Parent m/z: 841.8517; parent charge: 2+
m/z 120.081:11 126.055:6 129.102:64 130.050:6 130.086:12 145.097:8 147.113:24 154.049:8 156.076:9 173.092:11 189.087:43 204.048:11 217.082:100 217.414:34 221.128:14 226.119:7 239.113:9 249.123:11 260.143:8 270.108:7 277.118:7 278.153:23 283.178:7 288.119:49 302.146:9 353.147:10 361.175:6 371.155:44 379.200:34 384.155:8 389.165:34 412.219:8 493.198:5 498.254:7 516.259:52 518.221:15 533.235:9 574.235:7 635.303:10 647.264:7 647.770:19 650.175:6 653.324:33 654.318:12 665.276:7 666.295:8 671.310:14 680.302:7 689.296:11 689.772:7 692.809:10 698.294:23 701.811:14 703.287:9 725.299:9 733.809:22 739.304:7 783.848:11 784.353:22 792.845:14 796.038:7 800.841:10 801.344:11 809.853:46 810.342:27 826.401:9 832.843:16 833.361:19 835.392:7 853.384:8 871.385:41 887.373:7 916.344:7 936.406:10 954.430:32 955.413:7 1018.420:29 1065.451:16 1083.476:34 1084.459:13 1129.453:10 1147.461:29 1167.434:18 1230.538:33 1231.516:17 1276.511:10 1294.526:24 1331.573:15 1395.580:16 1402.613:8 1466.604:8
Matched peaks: 147.113 (y1), 278.153 (y2), 379.200 (y3), 516.259 (y4), 653.324 (y5), 784.353 (y6), 871.385 (y7), 1018.420 (y8), 1147.461 (y9), 574.235 (y9++), 1294.526 (y10), 647.770 (y10++), 1395.580 (y11), 698.294 (y11++), 1466.604 (y12), 733.809 (y12++), 217.082 (b2), 288.119 (b3), 389.165 (b4), 665.276 (b6), 1167.434 (b10), 703.287 (b12++), 129.102 (y1-H2O), 130.086 (y1-NH3), 260.143 (y2-H2O), 498.254 (y4-H2O), 635.303 (y5-H2O), 853.384 (y7-H2O), 954.430 (y8-CH4SO), 1129.453 (y9-H2O), 1230.538 (y10-CH4SO), 1276.511 (y10-H2O), 1331.573 (y11-CH4SO), 666.295 (y11-CH4SO++), 689.296 (y11-H2O++), 689.772 (y11-NH3++), 1402.613 (y12-CH4SO), 701.811 (y12-CH4SO++), 725.299 (y12-NH3++), 270.108 (b3-H2O), 371.155 (b4-H2O), 518.221 (b5-H2O), 647.264 (b6-H2O), 189.087 (a2), 809.853 (p-CH4SO++), 832.843 (p-H2O++), 145.097 (int. AT-CO), 173.092 (int. AT), 221.128 (int. TF-CO), 239.113 (int. HT), 249.123 (int. TF), 277.118 (int. FE), 493.198 (int. SMHH), 120.081 (Imm-F)
Proposed peptides:
  SEATFEM[+15.9949]SMHHTMK	99%
Bond coverage: 12 of 13 | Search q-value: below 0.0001 | Taxon: Mus musculus | Observed mass: 1681.689 Da

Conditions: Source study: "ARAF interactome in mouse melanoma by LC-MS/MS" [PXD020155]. The sample was taken from Mus musculus. Recorded for this sample: strain: NRAS-mutated mouse melanoma cells; material: cultured melanoma cells; medium: HAM F-12 with 10% fetal bovine serum; extract: anti-ARAF immunoprecipitation, on-bead tryptic digest. The proteins underwent trypsin digestion. Instrument: Q Exactive HF-X (fragmentation by HCD).